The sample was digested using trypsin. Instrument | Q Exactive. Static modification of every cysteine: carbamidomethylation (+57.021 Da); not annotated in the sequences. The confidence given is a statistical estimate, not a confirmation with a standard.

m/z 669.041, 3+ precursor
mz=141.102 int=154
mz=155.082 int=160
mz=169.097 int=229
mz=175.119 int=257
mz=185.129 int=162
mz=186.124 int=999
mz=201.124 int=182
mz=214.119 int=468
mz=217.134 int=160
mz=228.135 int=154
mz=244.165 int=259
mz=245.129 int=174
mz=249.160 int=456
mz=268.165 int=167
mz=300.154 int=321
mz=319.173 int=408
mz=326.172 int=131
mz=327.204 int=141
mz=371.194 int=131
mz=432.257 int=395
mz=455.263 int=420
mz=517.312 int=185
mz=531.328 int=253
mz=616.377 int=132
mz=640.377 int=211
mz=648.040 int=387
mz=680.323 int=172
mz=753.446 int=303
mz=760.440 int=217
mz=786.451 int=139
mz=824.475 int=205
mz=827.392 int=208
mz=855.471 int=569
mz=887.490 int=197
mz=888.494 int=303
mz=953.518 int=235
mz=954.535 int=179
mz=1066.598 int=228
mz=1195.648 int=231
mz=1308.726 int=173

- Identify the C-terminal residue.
  R (arginine).

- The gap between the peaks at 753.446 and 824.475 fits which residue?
  A residue mass of 71.037, that of alanine (A), matches the observed gap of 71.029.

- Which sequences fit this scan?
  NVLADLALELEAHVALTGR
Assignment confidence: 0.99

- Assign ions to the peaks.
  [(175.119, "y1 +R"), (517.312, "y5"), (616.377, "y6 +V"), (753.446, "y7 +H"), (824.475, "y8 +A"), (953.518, "y9 +E"), (1066.598, "y10 +L"), (1195.648, "y11 +E"), (1308.726, "y12 +L"), (214.119, "b2 +NV"), (327.204, "b3 +L"), (887.490, "b17++"), (186.124, "a2"), (300.154, "LAD internal"), (371.194, "ADLA internal")]

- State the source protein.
  Acyl-CoA dehydrogenase (MXAN_7311, Q1CVZ9), residues 349 to 367.

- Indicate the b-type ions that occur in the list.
  b2, b3 and b17.

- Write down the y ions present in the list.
  y1, y5, y6, y7, y8, y9, y10, y11 and y12.

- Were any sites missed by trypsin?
  Missed sites: 0.